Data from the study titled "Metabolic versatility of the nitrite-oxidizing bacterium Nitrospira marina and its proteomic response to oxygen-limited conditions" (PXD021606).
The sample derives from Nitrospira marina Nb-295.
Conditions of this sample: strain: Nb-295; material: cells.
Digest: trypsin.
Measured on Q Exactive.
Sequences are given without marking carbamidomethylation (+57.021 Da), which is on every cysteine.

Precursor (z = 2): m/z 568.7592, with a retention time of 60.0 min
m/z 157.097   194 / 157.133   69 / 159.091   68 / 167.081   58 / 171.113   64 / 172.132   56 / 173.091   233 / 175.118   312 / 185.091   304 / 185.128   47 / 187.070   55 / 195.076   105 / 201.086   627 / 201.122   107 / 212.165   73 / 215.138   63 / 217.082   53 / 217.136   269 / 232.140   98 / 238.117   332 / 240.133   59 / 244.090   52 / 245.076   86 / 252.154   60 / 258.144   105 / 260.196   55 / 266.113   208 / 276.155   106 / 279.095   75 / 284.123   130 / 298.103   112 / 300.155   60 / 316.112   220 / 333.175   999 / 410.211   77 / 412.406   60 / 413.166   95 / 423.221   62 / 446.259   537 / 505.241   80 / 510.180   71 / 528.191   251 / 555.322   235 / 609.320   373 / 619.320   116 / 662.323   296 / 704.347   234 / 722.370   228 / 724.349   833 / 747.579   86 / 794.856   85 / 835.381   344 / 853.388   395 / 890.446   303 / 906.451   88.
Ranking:
* [Gln->pyro-Glu]-QTAEDYLGEK | 0.99
PTMs: cyclisation to pyroglutamate on the N-terminus; Monoisotopic mass: 1135.5033 Da; Precursor error: +0.5 ppm; Matched intensity: 62%; Bond coverage: 6 of 9; Measured neutral mass: 1135.504 Da
Explained peaks: {"171.113": "int LG", "173.091": "int TA", "185.091": "a2", "187.070": "int GE", "195.076": "b2-H2O", "201.086": "int AE", "217.082": "int ED-CO", "245.076": "int ED", "258.144": "y2-H2O", "266.113": "b3-H2O", "276.155": "y2", "279.095": "int DY", "284.123": "b3", "298.103": "int AED-H2O", "300.155": "int LGE", "316.112": "int AED", "333.175": "y3", "413.166": "b4", "446.259": "y4", "510.180": "b5-H2O", "528.191": "b5", "609.320": "y5", "724.349": "y6", "835.381": "y7-H2O", "853.388": "y7"}